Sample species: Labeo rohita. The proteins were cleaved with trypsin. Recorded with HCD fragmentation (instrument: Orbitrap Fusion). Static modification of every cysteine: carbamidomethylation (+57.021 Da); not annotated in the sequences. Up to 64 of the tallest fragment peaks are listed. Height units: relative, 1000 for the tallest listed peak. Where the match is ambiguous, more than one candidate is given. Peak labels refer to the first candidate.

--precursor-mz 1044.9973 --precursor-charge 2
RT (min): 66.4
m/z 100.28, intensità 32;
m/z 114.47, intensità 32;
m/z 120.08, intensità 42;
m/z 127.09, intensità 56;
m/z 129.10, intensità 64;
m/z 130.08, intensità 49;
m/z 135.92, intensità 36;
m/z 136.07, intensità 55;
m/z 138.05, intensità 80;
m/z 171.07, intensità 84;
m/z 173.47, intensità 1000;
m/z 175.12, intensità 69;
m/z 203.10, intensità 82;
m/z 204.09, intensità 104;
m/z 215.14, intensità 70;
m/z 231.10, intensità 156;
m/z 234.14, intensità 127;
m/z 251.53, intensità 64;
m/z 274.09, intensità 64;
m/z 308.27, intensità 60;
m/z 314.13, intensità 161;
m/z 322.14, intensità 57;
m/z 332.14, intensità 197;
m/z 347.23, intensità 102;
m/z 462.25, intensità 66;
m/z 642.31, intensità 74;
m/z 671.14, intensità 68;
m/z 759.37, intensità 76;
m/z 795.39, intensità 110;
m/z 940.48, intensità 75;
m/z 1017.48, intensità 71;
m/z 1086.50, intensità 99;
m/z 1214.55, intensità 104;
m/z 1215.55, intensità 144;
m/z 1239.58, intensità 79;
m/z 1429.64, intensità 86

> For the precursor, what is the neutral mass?
2087.980 Da, obtained as 2 × (m/z − 1.00728).

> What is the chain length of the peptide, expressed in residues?
A total of 19 residues.

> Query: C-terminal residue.
Lysine (K).

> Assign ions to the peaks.
120.08 imm. F; 129.10 y1-H2O; 130.08 y1-NH3; 136.07 imm. Y; 203.10 a2; 231.10 b2; 234.14 y2; 314.13 b3-H2O; 332.14 b3; 347.23 y3; 462.25 y4; 642.31 b6-H2O; 795.39 y7; 1086.50 y9; 1214.55 y11; 1215.55 y11 M+1; 1429.64 y13

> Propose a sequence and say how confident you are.
1. TETITNSQGAYQDAFDISK [high]

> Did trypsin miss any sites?
Zero missed sites.